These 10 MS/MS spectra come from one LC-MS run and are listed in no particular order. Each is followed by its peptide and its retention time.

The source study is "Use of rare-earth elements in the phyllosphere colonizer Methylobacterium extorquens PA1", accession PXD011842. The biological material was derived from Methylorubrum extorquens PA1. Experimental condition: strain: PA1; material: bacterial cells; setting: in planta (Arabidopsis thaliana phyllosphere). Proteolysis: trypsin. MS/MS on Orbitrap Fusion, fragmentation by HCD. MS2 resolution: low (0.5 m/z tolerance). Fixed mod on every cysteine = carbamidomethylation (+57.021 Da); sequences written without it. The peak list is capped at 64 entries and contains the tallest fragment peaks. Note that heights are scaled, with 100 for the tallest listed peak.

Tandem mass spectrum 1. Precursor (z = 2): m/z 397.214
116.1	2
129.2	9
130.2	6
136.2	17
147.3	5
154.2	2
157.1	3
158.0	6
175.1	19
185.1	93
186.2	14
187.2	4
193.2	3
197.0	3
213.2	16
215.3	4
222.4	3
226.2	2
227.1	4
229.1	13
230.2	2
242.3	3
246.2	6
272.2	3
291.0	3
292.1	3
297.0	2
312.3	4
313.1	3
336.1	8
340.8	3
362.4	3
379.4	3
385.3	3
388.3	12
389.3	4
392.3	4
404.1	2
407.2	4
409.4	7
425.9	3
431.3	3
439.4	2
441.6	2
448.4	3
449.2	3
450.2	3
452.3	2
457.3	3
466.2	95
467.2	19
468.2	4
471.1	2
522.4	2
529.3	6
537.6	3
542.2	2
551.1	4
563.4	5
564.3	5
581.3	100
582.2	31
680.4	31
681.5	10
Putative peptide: IVDGYAR, secure, 99%
Peak assignments: 175.1 y1, 246.2 y2, 409.4 y3, 466.2 y4, 581.3 y5, 680.4 y6, 213.2 b2, 385.3 b4, 157.1 y1-H2O, 229.1 y2-NH3, 185.1 a2, 388.3 parent-H2O^2, 136.2 imm(Y), 467.2 y4 13C, 582.2 y5 13C, 681.5 y6 13C
Eluted at 19.4 min

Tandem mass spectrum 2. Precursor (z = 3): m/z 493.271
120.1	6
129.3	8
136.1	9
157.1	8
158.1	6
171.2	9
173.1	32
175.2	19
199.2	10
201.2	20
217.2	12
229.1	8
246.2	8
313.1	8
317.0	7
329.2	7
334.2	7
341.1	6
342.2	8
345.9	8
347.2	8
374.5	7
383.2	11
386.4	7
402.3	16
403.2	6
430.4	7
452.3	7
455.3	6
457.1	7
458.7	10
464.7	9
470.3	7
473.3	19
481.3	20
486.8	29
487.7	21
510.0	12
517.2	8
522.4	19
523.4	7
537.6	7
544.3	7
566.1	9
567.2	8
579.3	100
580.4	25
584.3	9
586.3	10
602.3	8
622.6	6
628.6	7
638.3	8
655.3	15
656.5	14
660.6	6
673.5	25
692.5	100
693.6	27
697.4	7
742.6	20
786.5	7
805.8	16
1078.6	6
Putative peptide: SLAESNAIIGYLAR, secure, 99%
Peak assignments: 175.2 y1, 246.2 y2, 522.4 y4, 579.3 y5, 692.5 y6, 201.2 b2, 602.3 b6, 673.5 b7, 786.5 b8, 342.2 y3-NH3, 383.2 b4-H2O, 470.3 b5-H2O, 584.3 b6-H2O, 173.1 a2, 136.1 imm(Y), 523.4 y4 13C, 580.4 y5 13C, 693.6 y6 13C
Eluted at 75.3 min

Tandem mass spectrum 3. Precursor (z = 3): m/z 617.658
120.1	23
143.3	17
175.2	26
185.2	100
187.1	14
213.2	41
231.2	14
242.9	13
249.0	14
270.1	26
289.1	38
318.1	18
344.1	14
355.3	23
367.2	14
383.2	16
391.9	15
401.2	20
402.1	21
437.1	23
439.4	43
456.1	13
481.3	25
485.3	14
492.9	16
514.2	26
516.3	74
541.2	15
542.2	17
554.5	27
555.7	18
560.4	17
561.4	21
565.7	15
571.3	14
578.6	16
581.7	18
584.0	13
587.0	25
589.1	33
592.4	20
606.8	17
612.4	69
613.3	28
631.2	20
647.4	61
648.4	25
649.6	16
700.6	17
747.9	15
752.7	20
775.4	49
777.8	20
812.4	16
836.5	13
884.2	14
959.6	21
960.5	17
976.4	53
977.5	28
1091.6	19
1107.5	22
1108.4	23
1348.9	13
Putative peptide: VIGIFTLMSNQMNLNR, secure, 99%
Peak assignments: 175.2 y1, 289.1 y2, 402.1 y3, 516.3 y4, 647.4 y5, 775.4 y6, 976.4 y8, 1107.5 y9, 554.5 y9^2, 213.2 b2, 270.1 b3, 383.2 b4, 185.2 a2, 355.3 a4, 120.1 imm(F), 648.4 y5 13C, 977.5 y8 13C
Eluted at 96.2 min

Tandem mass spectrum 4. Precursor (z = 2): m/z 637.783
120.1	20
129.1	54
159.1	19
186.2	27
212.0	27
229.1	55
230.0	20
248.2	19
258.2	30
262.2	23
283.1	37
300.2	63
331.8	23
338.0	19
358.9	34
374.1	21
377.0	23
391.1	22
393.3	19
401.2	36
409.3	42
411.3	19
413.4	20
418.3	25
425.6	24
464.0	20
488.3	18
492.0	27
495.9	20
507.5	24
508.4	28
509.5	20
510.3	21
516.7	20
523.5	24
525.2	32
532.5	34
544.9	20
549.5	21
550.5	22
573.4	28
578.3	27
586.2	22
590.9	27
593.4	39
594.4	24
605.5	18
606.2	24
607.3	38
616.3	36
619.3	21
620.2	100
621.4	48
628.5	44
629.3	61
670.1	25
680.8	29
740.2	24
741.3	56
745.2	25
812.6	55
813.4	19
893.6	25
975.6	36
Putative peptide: NNAYAYATACR, secure, 99%
Peak assignments: 507.5 y4, 578.3 y5, 741.3 y6, 812.6 y7, 975.6 y8, 488.3 y8^2, 229.1 b2, 300.2 b3, 212.0 b2-NH3, 283.1 b3-NH3, 628.5 parent-H2O^2, 813.4 y7 13C
Eluted at 29.0 min

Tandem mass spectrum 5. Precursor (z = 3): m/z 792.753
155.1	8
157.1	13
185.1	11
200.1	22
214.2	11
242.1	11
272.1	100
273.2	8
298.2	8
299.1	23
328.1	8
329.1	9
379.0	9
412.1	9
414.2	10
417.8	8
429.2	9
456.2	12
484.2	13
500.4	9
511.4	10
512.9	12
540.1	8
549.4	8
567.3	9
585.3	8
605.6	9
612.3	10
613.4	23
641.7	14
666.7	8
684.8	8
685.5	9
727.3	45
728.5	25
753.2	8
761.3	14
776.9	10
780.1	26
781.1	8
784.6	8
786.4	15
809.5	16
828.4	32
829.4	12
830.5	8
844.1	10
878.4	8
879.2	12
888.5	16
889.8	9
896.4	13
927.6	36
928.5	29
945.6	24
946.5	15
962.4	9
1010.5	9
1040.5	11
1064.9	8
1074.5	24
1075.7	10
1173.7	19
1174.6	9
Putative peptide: ALLGEEPVSIQAQIVTPENDPR, secure, 99%
Peak assignments: 272.1 y2, 727.3 y6, 828.4 y7, 927.6 y8, 1040.5 y9, 684.8 y12^2, 784.6 y14^2, 185.1 b2, 298.2 b3, 613.4 b6, 809.5 b8, 896.4 b9, 612.3 y5-H2O, 878.4 b9-H2O, 157.1 a2 or y1-H2O, 484.2 b5 or y4-NH3, 728.5 y6 13C, 829.4 y7 13C
Eluted at 77.4 min

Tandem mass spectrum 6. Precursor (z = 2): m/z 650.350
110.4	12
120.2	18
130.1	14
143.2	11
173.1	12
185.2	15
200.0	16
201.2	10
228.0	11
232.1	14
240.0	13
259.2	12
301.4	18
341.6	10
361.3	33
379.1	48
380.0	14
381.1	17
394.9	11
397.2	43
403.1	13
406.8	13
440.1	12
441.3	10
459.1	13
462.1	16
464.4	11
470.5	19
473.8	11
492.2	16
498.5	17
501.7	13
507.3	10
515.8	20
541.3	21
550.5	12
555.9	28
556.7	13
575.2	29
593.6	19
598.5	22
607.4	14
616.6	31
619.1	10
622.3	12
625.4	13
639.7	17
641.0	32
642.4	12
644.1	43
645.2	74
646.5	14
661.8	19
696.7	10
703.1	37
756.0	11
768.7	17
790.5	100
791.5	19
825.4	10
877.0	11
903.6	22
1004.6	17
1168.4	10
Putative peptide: [Gln->pyro-Glu]-QIATISQLTEGR, secure, 99%
Peak assignments: 232.1 y2, 361.3 y3, 462.1 y4, 575.2 y5, 703.1 y6, 790.5 y7, 903.6 y8, 1004.6 y9, 397.2 b4, 379.1 b4-H2O, 492.2 b5-H2O, 641.0 parent-H2O^2, 380.0 b4-H2O 13C, 791.5 y7 13C
Eluted at 83.1 min

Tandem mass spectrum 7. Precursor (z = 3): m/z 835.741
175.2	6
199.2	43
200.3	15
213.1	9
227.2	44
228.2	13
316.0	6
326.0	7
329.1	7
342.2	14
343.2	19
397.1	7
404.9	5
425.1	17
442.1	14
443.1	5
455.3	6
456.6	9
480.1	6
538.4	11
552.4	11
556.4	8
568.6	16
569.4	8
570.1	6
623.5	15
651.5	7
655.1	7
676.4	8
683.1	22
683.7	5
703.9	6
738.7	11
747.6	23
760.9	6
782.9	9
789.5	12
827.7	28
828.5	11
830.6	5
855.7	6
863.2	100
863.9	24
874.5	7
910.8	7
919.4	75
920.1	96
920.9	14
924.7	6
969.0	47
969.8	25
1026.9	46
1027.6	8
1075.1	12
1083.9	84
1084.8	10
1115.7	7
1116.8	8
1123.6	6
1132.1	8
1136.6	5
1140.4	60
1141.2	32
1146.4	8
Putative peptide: LLLNDVLACEGGDATRETCLER, secure, 99%
Peak assignments: 175.2 y1, 568.6 y9^2, 683.1 y12^2, 747.6 y13^2, 827.7 y14^2, 863.2 y15^2, 919.4 y16^2, 969.0 y17^2, 1026.9 y18^2, 1083.9 y19^2, 1140.4 y20^2, 227.2 b2, 789.5 y6-H2O, 651.5 b6-NH3, 1123.6 b10-H2O, 199.2 a2, 552.4 b5-NH3 or y14^3
Eluted at 71.5 min

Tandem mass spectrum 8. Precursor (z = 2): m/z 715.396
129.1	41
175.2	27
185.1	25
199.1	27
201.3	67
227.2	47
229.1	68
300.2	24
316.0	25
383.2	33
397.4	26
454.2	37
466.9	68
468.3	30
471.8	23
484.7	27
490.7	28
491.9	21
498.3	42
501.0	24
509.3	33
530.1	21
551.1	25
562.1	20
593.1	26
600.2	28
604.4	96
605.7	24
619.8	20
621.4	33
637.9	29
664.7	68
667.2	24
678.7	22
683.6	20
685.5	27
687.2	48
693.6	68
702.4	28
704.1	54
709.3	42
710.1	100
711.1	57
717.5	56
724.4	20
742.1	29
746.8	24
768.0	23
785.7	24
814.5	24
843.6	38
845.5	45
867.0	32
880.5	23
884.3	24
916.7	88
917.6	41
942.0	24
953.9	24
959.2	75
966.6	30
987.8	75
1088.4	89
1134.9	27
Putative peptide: IDLTAAQLGCVLR, secure, 99%
Peak assignments: 175.2 y1, 604.4 y5, 717.5 y6, 845.5 y7, 916.7 y8, 987.8 y9, 1088.4 y10, 229.1 b2, 201.3 a2, 917.6 y8 13C
Eluted at 77.2 min

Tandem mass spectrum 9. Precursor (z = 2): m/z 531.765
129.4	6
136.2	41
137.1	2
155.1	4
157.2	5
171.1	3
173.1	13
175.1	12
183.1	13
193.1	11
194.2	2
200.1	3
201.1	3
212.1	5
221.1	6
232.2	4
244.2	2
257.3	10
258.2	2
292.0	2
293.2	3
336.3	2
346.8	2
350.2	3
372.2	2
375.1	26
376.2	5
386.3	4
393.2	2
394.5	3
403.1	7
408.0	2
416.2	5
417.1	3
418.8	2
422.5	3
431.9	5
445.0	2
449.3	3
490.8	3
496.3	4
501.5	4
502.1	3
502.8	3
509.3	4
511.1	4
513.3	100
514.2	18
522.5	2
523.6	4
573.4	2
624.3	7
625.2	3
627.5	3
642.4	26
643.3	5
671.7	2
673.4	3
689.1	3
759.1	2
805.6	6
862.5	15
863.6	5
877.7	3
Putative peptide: EAGYEPAAVR, secure, 99%
Peak assignments: 175.1 y1, 416.2 y4, 513.3 y5, 257.3 y5^2, 642.4 y6, 862.5 y8, 201.1 b2, 496.3 y5-NH3, 183.1 b2-H2O, 403.1 b4-H2O, 173.1 a2, 393.2 a4, 136.2 imm(Y), 514.2 y5 13C, 643.3 y6 13C, 863.6 y8 13C
Eluted at 26.9 min

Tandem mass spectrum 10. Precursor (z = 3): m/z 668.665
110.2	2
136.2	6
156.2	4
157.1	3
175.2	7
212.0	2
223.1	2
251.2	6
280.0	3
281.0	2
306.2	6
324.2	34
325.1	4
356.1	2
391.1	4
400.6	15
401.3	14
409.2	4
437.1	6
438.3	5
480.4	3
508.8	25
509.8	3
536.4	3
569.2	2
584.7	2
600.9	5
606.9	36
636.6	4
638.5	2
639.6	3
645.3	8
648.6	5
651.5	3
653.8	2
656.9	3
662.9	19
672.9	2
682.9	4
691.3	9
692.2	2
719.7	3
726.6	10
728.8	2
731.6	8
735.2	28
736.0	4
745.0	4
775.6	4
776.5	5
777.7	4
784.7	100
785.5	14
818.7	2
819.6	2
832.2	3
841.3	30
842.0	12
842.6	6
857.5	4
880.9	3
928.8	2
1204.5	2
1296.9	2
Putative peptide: ADHIVSSYDTDLENLRR, secure, 99%
Peak assignments: 175.2 y1, 400.6 y6^2, 508.8 y8^2, 691.3 y11^2, 735.2 y12^2, 784.7 y13^2, 841.3 y14^2, 606.9 y15^3, 324.2 b3, 1204.5 b11, 306.2 b3-H2O, 662.9 parent-H2O^3, 110.2 imm(H), 136.2 imm(Y)
Eluted at 47.3 min